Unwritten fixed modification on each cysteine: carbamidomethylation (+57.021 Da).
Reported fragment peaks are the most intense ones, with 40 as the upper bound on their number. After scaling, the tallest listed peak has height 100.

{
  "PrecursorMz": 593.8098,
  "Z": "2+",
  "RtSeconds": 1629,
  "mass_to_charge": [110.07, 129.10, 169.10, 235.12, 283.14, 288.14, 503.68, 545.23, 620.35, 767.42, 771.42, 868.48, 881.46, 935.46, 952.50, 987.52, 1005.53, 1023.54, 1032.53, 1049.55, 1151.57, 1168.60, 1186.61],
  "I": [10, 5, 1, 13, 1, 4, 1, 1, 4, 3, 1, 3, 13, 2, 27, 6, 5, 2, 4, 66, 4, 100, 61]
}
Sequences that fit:
* HPANFGPRKY - 0.99
Mods: none
Chemical formula: C55H79N17O13
Monoisotopic mass: 1185.6043 Da
Explained intensity: 65%
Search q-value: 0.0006
Precursor neutral mass: 1185.605 Da
Residues the ladder does not order: G6-K9
Peak annotations:
| m/z | ion |
|---|---|
| 1049.55 | y9 |
| 1186.61 | p |
| 952.50 | y8 |
| 235.12 | b2 |
| 881.46 | y7 |
| 110.07 | immonium H |
| 987.52 | b9-18 |
| 1005.53 | b9 |
| 288.14 | b3-18 |
| 1032.53 | y9-17 |
| 620.35 | y5 |
| 767.42 | y6 |
| 935.46 | y8-17 |
| 283.14 | int. PAN |
| 169.10 | int. PA |

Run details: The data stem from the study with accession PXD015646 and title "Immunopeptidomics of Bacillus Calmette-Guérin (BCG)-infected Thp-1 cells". Sample details: organism: Homo sapiens infected with Mycobacterium bovis BCG; strain: THP-1; material: macrophage-like cells (PMA-differentiated); treatment: infection with BCG-GFP; extract: HLA class I-bound peptides (W6/32 immunoprecipitation); fraction: pooled even HPLC fractions. No enzymatic digestion preceded the measurement of these peptides. The mass spectrometer used for acquisition was Orbitrap Fusion Lumos.